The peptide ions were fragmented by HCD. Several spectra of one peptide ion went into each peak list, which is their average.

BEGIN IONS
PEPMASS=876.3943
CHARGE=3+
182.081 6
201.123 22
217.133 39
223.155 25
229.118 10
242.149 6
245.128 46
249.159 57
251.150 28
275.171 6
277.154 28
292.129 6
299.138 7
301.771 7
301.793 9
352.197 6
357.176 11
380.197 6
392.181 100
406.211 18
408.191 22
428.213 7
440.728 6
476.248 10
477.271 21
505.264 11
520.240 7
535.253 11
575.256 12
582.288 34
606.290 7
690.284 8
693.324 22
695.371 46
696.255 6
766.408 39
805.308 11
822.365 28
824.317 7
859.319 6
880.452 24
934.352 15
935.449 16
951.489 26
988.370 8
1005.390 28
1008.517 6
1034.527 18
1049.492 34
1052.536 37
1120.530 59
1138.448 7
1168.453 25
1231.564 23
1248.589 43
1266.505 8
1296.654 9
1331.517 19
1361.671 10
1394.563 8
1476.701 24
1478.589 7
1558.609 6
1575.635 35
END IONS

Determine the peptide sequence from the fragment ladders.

The 3+ precursor at m/z 876.3943 corresponds to a neutral mass of 2626.161 Da.

y ladder (C-terminus first), start = water + proton (19.018):
y1 182.081: +163.063 = Y
y(n) 575.256: +393.175 = residues left unassigned
y(n) 690.284: +115.028 = D
y(n) 805.308: +115.024 = D
y(n) 934.352: +129.044 = E
y(n) 1005.390: +71.038 = A
y(n) 1168.453: +163.063 = Y
y(n) 1331.517: +163.064 = Y
y(n) 1478.589: +147.072 = F
y(n) 1575.635: +97.046 = P
From the last y ion to the whole peptide (MH+): 1051.53 = residues left unassigned

b ions, from the N-terminus, starting at a proton (1.007):
b2 251.150: +250.143 = a gap (could be H + L/I, in either order)
b3 352.197: +101.047 = T
b5 582.288: +230.091 = a gap (could be E + T, or M + V, in either order)
b6 695.371: +113.083 = L/I
b7 766.408: +71.037 = A
b8 880.452: +114.044 = N
b9 951.489: +71.037 = A
b10 1052.536: +101.047 = T
b12 1296.654: +244.118 = a gap (could be F + P, or L/I + M, in either order)

Result: [250.143 Da]T[230.091 Da]LANATPFYYAEDD[393.175 Da]Y, incomplete where a mass is shown. I and L are not distinguished.

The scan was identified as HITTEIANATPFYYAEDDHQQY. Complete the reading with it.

250.143 = HI (calculated 250.143)
230.091 = TE (calculated 230.090)
393.175 = HQQ (calculated 393.176)
Peptide mass: 2626.161 Da (calculated).

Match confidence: very strong
Ions assigned: 182.081 y(1); 223.155 a(2); 251.150 b(2); 292.129 y(2)-H2O; 352.197 b(3); 408.191 int PFY; 428.213 int EIAN; 440.728 b(8)^2+; 476.248 b(9)^2+; 575.256 y(4); 582.288 b(5); 690.284 y(5); 695.371 b(6); 766.408 b(7); 805.308 y(6); 880.452 b(8); 934.352 y(7); 951.489 b(9); 988.370 y(8)-NH3; 1005.390 y(8); 1034.527 b(10)-H2O; 1052.536 b(10); 1168.453 y(9); 1296.654 b(12); 1331.517 y(10); 1478.589 y(11); 1558.609 y(12)-NH3; 1575.635 y(12)